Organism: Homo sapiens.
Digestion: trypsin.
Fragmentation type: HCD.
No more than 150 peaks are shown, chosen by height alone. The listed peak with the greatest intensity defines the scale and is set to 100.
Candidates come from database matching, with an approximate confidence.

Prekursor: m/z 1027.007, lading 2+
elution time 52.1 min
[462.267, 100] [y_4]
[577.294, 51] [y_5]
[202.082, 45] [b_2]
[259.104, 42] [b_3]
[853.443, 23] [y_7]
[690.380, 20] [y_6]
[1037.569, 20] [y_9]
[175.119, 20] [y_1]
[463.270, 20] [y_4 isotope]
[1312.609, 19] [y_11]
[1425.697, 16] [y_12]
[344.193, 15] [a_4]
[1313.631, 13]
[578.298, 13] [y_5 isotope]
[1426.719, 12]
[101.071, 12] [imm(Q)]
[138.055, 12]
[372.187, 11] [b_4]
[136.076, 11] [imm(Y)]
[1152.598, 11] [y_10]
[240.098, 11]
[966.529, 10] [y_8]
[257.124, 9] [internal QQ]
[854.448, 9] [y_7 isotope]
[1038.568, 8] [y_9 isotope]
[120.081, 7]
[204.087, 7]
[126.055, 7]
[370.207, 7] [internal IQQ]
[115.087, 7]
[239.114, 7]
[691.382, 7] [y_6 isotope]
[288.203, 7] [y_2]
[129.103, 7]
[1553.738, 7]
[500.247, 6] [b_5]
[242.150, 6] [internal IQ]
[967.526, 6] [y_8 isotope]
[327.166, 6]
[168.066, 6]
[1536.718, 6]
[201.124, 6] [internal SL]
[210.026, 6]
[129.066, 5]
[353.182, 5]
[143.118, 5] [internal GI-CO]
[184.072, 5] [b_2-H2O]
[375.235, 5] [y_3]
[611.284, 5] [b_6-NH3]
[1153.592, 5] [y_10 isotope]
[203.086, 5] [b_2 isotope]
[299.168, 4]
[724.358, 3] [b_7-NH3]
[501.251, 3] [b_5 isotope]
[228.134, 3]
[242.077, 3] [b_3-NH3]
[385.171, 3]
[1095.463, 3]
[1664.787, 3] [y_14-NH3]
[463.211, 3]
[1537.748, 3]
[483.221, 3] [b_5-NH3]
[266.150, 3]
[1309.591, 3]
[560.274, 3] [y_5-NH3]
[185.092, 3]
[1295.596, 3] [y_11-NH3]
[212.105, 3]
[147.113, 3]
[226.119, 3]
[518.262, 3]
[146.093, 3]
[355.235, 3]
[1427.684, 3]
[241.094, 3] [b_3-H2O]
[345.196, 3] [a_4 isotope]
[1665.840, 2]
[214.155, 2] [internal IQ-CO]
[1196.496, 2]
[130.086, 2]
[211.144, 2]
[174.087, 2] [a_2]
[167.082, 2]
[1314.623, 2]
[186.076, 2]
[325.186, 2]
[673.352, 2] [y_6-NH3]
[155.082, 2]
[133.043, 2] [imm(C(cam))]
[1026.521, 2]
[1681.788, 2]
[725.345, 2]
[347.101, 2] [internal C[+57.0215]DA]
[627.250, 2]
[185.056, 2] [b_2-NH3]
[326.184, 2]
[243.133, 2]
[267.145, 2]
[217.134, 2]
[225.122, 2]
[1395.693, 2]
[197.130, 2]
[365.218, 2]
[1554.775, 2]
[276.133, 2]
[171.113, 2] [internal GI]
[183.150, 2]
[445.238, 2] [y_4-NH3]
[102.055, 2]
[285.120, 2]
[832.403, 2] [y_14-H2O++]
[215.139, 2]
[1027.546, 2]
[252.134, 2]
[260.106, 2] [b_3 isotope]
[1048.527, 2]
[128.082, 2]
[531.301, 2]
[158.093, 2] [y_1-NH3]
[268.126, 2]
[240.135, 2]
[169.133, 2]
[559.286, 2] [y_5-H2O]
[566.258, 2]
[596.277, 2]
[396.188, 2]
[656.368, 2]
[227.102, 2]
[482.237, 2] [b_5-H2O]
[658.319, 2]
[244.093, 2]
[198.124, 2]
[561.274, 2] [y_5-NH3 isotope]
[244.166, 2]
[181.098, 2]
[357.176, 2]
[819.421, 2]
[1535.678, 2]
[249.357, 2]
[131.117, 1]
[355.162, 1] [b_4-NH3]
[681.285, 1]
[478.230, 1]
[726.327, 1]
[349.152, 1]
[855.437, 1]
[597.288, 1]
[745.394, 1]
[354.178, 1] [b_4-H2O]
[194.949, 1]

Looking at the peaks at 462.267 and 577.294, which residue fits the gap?
Difference 115.027, in line with asparagine (N) with deamidation (residue mass 115.027).

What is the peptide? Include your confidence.
#1 NSGIQQLC[+57.0215]DALYLN[+0.9840]SSLR - 99%

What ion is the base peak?
The signal at m/z 462.267 corresponds to y_4, namely the last 4 residues (SSLR), charge 1+.

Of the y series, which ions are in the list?
y1, y2, y3, y4, y5, y6, y7, y8, y9, y10, y11 and y12.

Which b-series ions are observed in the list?
b2, b3, b4 and b5.